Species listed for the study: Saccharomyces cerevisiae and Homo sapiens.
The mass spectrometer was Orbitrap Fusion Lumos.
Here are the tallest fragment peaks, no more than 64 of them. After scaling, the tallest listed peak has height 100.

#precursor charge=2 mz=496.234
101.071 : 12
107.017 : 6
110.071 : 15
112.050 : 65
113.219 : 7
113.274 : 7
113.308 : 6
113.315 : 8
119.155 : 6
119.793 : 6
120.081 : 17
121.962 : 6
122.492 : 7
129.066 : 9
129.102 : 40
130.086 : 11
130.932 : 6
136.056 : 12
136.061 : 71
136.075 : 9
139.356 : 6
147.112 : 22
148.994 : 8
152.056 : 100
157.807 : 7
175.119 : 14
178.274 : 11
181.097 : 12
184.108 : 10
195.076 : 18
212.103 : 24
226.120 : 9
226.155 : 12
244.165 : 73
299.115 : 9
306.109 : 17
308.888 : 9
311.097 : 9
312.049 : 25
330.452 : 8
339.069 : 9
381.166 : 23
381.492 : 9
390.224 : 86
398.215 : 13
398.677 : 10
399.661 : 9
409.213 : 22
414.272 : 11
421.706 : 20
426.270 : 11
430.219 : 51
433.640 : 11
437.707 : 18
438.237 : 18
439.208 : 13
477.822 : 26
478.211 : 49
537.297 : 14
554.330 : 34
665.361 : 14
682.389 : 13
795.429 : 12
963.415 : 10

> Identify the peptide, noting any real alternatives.
NPQQS(+79.97)LPK, probability 0.99

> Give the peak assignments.
immonium Q 101.071 | y1-H2O 129.102 | y1-NH3 130.086 | y1 147.112 | a2 184.108 | b2-NH3 195.076 | b2 212.103 | y2-H2O 226.155 | y2 244.165 | y7-H3PO4++ 390.224 | y4-H3PO4 426.270 | y7-H2O++ 430.219 | y7++ 439.208 | y5-H3PO4 554.330 | y6-H3PO4 682.389

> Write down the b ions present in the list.
b2.

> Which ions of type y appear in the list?
y1, y2 and y7.

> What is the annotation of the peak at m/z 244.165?
You are looking at y2 at m/z 244.165, which corresponds to the last 2 residues (PK), charge 1+.